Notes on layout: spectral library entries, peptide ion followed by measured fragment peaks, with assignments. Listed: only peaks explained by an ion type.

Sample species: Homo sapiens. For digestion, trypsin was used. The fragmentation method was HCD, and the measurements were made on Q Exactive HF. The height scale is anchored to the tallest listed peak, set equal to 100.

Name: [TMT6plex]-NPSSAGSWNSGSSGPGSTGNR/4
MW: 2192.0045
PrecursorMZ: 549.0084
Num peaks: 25
145.061 10 GS internal
155.082 18 GP internal
159.092 100 imm. W
175.119 16 y1
202.082 18 NS internal
274.119 8 SW internal
301.129 9 WN internal
344.213 55 b1
344.672 84 y7(2+)
346.183 35 y3
364.177 9 y8-18(2+)
373.183 10 y8(2+)
447.231 31 y4
510.289 10 b3-18
528.301 14 b3
534.263 25 y5
591.284 48 y6
597.319 29 b4-18
615.332 26 b4
686.369 15 b5
688.337 34 y7
743.388 14 b6
745.356 17 y8
830.420 15 b7
832.396 11 y9
Conf.: 0.99